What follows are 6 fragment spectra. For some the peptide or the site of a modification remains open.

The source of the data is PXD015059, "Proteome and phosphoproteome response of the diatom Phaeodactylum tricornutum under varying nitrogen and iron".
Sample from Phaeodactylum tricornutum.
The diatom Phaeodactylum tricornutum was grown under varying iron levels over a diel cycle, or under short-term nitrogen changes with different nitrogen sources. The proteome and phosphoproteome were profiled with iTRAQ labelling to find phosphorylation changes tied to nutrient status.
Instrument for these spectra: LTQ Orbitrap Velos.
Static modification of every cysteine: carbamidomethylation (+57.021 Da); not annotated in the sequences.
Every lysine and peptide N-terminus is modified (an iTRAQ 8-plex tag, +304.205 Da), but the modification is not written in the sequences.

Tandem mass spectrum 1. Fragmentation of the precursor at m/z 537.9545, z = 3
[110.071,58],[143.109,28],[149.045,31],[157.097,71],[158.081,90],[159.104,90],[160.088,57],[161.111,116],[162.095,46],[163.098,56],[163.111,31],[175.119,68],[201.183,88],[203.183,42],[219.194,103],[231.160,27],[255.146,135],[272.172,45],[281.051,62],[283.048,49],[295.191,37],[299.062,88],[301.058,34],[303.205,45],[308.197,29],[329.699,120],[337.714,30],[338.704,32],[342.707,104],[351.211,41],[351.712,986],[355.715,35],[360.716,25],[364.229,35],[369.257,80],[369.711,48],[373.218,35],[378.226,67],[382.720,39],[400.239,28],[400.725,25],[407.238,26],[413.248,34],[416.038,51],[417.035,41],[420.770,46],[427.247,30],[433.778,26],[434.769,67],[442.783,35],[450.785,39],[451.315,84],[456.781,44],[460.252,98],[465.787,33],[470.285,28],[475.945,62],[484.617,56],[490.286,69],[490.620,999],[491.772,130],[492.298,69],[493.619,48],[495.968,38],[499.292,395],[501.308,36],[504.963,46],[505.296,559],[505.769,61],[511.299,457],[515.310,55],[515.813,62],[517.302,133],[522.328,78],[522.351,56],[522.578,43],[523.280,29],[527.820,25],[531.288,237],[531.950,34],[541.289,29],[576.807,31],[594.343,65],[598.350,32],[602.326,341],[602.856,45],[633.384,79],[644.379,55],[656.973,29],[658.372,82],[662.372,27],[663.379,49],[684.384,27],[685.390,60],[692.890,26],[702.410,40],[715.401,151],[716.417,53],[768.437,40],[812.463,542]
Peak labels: 175.119 (y1+ +R), 272.172 (y2+ +P), 373.218 (y3+ +T), 460.252 (y4+ +S), 531.288 (y5+ +A), 602.326 (y6+ +A), 812.463 (y8+ +PL), 231.160 (b1++ +R), 505.769 (b6++), 541.289 (b7++ +A), 576.807 (b8++ +A), 255.146 (y2-NH3+), 491.772 (y10-H3PO4++), 308.197 (b3-H2O++), 351.712 (b4-H3PO4++), 400.239 (b5-H3PO4++), 456.781 (b6-H3PO4++), 492.298 (b7-H3PO4++), 527.820 (b8-H3PO4++), 505.296 (prec-H3PO4+++), 531.950 (prec-H2O+++)
Plausible peptides:
- RATS[+79.9663]PLAASTPR 0.95
- RAT[+79.9663]SPLAASTPR 0.05
The peaks do not settle the modification site.
Error: -2.0 ppm

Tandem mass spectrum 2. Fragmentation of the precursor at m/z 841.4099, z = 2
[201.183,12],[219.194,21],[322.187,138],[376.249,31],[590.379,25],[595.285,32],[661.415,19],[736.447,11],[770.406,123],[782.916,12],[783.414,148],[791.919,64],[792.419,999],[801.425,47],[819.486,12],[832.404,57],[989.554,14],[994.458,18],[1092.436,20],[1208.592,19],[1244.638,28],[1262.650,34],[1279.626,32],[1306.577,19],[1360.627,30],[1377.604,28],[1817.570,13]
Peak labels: 322.187 (y2+ +FR), 595.285 (y5+ +SAD), 1092.436 (y10+), 1306.577 (y12+ +TL), 376.249 (b1+ +A), 590.379 (b3+ +TL), 661.415 (b4+ +A), 819.486 (b6+ +SA), 1360.627 (b11+), 994.458 (y10-H3PO4+), 1208.592 (y12-H3PO4+), 989.554 (b8-H3PO4+), 1262.650 (b11-H3PO4+), 792.419 (prec-H3PO4++), 832.404 (prec-H2O++)
Plausible peptides:
- ATLASATS[+79.9663]SADFR 0.70
- ATLASAT[+79.9663]SSADFR 0.25
The peaks do not settle the modification site.

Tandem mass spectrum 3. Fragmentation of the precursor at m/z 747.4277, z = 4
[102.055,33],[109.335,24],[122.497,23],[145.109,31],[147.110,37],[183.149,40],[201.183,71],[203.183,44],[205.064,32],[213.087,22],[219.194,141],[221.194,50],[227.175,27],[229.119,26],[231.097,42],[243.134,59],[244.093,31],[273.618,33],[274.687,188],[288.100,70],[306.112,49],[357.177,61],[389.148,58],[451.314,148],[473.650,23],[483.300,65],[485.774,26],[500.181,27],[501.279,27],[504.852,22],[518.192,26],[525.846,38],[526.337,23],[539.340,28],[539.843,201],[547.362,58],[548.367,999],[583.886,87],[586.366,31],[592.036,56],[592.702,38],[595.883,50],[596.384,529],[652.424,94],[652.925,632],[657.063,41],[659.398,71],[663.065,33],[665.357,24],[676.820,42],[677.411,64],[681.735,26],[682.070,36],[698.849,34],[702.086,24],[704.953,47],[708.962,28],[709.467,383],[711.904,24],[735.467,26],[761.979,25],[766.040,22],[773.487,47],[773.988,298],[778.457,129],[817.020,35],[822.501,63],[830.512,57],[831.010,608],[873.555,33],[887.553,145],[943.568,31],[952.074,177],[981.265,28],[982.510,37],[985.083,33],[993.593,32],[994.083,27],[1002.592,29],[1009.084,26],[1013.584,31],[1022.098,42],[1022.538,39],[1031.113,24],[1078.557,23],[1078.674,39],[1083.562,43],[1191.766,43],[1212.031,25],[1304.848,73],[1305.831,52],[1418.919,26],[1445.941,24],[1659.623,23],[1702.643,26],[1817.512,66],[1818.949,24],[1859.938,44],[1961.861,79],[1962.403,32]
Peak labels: 451.314 (y1+ +K), 548.367 (y2+ +P), 274.687 (y2++), 677.411 (y3+ +E), 778.457 (y4+ +T), 982.510 (y6+ +GM[+15.9949]), 1083.562 (y7+ +T), 483.300 (b3++ +KNN), 1078.674 (b4+ +I), 539.843 (b4++), 1191.766 (b5+ +L), 596.384 (b5++), 1304.848 (b6+ +I), 652.925 (b6++), 709.467 (b7++ +I), 773.988 (b8++ +E), 831.010 (b9++ +N), 887.553 (b10++ +L), 952.074 (b11++ +E), 1002.592 (b12++ +T), 1031.113 (b13++ +G), 659.398 (y3-H2O+), 822.501 (b9-NH3++), 943.568 (b11-NH3++), 993.593 (b12-H2O++), 994.083 (b12-NH3++), 1022.098 (b13-H2O++), 205.064 (internal GM[+15.9949]), 213.087 (internal ET-H2O), 227.175 (internal IL), 231.097 (internal ET), 243.134 (internal IE), 244.093 (internal EN), 288.100 (internal TGM[+15.9949]-H2O), 306.112 (internal TGM[+15.9949]), 357.177 (internal IEN), 102.055 (Imm-E), 1305.831 (b6+ M+1)
Plausible peptides:
- KNNILIIENLETGM[+15.9949]TEPK with an M+1 precursor 0.99

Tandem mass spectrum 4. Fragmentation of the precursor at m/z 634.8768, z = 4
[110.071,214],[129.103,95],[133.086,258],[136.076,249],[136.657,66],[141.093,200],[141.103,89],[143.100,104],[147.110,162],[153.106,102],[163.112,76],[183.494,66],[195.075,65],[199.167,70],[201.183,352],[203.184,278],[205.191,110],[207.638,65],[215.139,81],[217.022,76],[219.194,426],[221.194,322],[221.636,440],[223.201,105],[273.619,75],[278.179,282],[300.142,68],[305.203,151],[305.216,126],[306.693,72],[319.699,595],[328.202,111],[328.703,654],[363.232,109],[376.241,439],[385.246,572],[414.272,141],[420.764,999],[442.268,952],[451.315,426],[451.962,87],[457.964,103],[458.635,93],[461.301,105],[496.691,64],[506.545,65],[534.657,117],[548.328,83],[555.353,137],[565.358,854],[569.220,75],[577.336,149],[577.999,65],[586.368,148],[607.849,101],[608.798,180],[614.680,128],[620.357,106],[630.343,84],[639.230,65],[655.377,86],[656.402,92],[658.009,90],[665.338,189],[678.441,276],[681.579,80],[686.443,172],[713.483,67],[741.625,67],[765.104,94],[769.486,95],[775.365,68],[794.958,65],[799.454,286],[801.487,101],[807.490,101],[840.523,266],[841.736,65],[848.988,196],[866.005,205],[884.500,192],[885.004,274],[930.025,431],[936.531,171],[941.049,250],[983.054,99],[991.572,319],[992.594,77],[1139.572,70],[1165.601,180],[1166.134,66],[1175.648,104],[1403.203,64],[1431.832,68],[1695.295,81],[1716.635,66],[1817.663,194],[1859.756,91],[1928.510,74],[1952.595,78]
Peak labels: 451.315 (y1+ +K), 565.358 (y2+ +N), 678.441 (y3+ +L), 807.490 (y4+ +E), 936.531 (y5+ +E), 1165.601 (y7+ +ND), 799.454 (y8++ +K), 848.988 (y9++ +V), 884.500 (y10++ +A), 941.049 (y11++ +L), 991.572 (y12++ +T), 442.268 (b1+ +H), 221.636 (b1++), 555.353 (b2+ +I), 278.179 (b2++), 656.402 (b3+ +T), 328.703 (b3++), 769.486 (b4+ +L), 385.246 (b4++), 840.523 (b5+ +A), 420.764 (b5++), 686.443 (b7++ +VK), 457.964 (b7+++), 577.336 (b10+++ +NDE), 930.025 (b11++ +E), 620.357 (b11+++), 548.328 (y2-NH3+), 983.054 (y12-NH3++), 319.699 (b3-H2O++), 376.241 (b4-H2O++), 461.301 (b6-H2O++), 414.272 (a1+), 215.139 (internal IT), 110.071 (Imm-H), 305.216 (whole tag), 885.004 (y10++ M+1)
Plausible peptides:
- HITLAVKNDEELNK 0.99
Error: -0.3 ppm

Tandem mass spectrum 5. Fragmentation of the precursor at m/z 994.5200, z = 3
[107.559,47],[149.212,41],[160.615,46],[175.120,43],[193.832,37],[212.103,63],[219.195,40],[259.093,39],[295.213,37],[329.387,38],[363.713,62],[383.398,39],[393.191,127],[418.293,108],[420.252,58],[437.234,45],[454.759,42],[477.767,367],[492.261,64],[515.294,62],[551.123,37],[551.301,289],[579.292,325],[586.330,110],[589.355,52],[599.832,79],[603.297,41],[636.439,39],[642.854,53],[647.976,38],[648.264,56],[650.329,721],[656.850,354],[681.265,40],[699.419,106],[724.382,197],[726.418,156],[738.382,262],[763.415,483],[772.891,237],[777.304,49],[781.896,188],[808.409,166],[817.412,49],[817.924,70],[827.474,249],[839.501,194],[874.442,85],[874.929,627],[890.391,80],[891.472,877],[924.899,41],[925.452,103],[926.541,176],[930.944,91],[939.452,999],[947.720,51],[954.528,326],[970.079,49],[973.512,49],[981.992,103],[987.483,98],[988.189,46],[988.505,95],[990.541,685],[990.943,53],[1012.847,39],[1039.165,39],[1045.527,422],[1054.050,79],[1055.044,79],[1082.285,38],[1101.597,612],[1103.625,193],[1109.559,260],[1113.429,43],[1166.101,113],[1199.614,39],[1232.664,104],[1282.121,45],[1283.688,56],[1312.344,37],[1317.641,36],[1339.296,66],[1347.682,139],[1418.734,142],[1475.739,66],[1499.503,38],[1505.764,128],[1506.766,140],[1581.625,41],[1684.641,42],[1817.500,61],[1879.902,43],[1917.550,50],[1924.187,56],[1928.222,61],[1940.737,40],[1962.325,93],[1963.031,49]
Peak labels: 175.120 (y1+ +R), 393.191 (y3+ +M[+15.9949]A), 492.261 (y4+ +V), 579.292 (y5+ +S), 650.329 (y6+ +A), 763.415 (y7+ +I), 891.472 (y8+ +Q), 990.541 (y9+ +V), 1103.625 (y10+ +L), 1232.664 (y11+ +E), 1347.682 (y12+ +D), 1418.734 (y13+ +A), 1505.764 (y14+ +S), 1879.902 (y17+ +PNY), 1282.121 (y23++), 418.293 (b1+ +I), 589.355 (b3+ +GN), 726.418 (b4+ +H), 363.713 (b4++), 839.501 (b5+ +I), 420.252 (b5++), 954.528 (b6+ +D), 477.767 (b6++), 1101.597 (b7+ +F), 551.301 (b7++), 599.832 (b8++ +P), 656.850 (b9++ +N), 1475.739 (b10+ +Y), 738.382 (b10++), 781.896 (b11++ +S), 817.412 (b12++ +A), 874.929 (b13++ +D), 939.452 (b14++ +E), 1045.527 (b16++ +LV), 1109.559 (b17++ +Q), 1166.101 (b18++ +I), 515.294 (y5-CH4SO+), 586.330 (y6-CH4SO+), 699.419 (y7-CH4SO+), 827.474 (y8-CH4SO+), 874.442 (y8-NH3+), 437.234 (y8-H2O++), 973.512 (y9-NH3+), 1283.688 (y12-CH4SO+), 772.891 (b11-H2O++), 808.409 (b12-H2O++), 930.944 (b14-NH3++), 987.483 (b15-NH3++), 926.541 (a6+), 988.505 (prec-NH3+++), 212.103 (internal PN), 648.264 (internal PNYSAD), 817.924 (b12++ M+1), 1506.766 (y14+ M+1)
Plausible peptides:
- IGNHIDFPNYSADELVQIASVM[+15.9949]AR with an M+1 precursor 0.90

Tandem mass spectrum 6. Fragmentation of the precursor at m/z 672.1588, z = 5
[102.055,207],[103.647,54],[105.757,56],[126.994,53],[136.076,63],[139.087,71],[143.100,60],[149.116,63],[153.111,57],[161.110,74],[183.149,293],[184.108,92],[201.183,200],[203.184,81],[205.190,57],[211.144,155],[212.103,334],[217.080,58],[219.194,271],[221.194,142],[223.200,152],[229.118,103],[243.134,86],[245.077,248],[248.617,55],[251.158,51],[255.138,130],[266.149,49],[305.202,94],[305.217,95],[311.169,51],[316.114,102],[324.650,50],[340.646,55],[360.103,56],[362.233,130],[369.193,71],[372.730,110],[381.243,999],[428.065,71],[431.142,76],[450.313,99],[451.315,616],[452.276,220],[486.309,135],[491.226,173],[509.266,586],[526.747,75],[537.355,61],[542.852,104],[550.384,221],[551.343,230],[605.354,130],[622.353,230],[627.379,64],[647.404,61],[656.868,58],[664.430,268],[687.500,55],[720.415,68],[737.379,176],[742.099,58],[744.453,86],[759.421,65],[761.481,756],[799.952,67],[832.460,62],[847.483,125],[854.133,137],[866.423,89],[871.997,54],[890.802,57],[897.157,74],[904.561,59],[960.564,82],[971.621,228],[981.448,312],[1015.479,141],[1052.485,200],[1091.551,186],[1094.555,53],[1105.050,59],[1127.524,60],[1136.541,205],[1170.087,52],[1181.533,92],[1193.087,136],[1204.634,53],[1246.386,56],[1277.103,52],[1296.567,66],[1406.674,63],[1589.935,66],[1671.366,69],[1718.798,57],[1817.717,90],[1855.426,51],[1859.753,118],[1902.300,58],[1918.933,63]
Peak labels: 451.315 (y1+ +K), 550.384 (y2+ +V), 664.430 (y3+ +N), 761.481 (y4+ +P), 381.243 (y4++), 971.621 (y6+ +PL), 486.309 (y6++), 542.852 (y7++ +I), 362.233 (b1+ +G), 509.266 (b2+ +M[+15.9949]), 622.353 (b3+ +I), 737.379 (b4+ +D), 866.423 (b5+ +E), 981.448 (b6+ +D), 1052.485 (b7+ +A), 1181.533 (b8+ +E), 1296.567 (b9+ +D), 1015.479 (b13++), 1136.541 (b15++ +IE), 1193.087 (b16++ +I), 647.404 (y3-NH3+), 744.453 (y4-NH3+), 372.730 (y4-NH3++), 1127.524 (b15-H2O++), 183.149 (internal IP-CO), 184.108 (internal PN-CO), 211.144 (internal IP), 212.103 (internal PN), 217.080 (internal DE-CO), 229.118 (internal ID), 243.134 (internal IE), 245.077 (internal DE), 311.169 (internal PNV), 316.114 (internal EDA), 360.103 (internal DED), 431.142 (internal DEDA), 605.354 (internal GDK), 102.055 (Imm-E), 305.217 (whole tag)
Plausible peptides:
- GM[+15.9949]IDEDAEDEGDKIEIPLPNVK with an M+1 precursor 0.99